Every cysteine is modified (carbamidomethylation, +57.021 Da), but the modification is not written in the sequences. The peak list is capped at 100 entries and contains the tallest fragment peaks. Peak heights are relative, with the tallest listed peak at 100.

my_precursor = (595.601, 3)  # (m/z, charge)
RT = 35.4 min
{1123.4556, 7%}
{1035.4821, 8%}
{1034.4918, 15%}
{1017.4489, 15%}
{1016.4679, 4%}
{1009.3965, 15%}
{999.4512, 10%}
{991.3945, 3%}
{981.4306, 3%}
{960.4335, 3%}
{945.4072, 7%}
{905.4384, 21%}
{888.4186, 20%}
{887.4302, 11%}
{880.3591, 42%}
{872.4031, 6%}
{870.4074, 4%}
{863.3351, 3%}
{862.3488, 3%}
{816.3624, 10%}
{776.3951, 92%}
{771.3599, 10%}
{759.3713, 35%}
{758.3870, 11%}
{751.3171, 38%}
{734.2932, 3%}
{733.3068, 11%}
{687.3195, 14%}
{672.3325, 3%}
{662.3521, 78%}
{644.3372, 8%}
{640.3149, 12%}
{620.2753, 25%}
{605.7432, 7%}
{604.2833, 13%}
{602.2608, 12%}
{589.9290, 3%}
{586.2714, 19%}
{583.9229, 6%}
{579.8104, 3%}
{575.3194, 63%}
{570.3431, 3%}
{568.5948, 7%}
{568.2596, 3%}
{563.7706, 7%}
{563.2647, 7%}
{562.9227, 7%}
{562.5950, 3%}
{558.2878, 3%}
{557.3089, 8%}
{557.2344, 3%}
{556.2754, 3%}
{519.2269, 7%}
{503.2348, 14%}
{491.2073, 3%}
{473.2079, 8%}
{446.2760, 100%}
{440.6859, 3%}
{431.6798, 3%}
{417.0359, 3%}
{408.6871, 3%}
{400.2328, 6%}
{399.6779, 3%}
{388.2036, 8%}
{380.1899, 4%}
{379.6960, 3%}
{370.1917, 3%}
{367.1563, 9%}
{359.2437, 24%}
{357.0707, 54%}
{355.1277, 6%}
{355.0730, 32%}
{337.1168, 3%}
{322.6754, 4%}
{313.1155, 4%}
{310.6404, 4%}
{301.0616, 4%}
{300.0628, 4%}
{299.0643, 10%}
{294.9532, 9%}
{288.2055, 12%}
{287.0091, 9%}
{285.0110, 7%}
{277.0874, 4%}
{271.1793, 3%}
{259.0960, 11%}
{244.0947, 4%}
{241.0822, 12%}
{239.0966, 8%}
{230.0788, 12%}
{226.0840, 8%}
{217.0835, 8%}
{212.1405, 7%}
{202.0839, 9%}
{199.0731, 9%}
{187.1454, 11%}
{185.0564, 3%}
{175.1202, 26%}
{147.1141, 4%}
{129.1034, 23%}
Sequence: KMQDTM[Oxidation]EENSESALR, probability 50% / KM[Oxidation]QDTMEENSESALR, probability 50%
Too few site-determining ions to place the modification firmly.
Source protein: Tyrosine-protein phosphatase non-receptor type 2 (PTPN2, P17706) | Taxon: Homo sapiens | Precursor neutral mass: 1783.781 Da
Peaks accounted for, assuming the first: {"y1": 175.12, "y2": 288.21, "y3": 359.24, "y4": 446.28, "y5": 575.32, "y6": 662.35, "y7": 776.40, "y8": 905.44, "y9": 1034.49, "b3": 388.20, "b4": 503.23, "b5": 604.28, "b6": 751.32, "b7": 880.36, "b7++": 440.69, "b8": 1009.40, "b9": 1123.46, "b10++": 605.74, "y2-NH3": 271.18, "y5-H2O": 557.31, "y5-NH3": 558.29, "y6-H2O": 644.34, "y6-H2O++": 322.68, "y7-H2O": 758.39, "y7-NH3": 759.37, "y7-H2O++": 379.70, "y7-NH3++": 380.19, "y8-H2O": 887.43, "y8-NH3": 888.42, "y9-H2O": 1016.47, "y9-NH3": 1017.45, "b3-H2O": 370.19, "b5-H2O": 586.27, "b6-CH4SO": 687.32, "b6-H2O": 733.31, "b6-NH3": 734.29, "b6-H2O++": 367.16, "b7-CH4SO": 816.36, "b7-H2O": 862.35, "b7-NH3": 863.34, "b7-H2O++": 431.68, "b8-CH4SO": 945.41, "b8-H2O": 991.39, "prec-NH3+++": 589.93, "internal DT-H2O": 199.07, "internal NS": 202.08, "internal DT": 217.08, "internal EE-H2O": 241.08, "internal QD": 244.09, "internal EE": 259.10, "internal M[Oxidation]E": 277.09}

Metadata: Source species: Homo sapiens. Tandem mass spectra were obtained by HCD.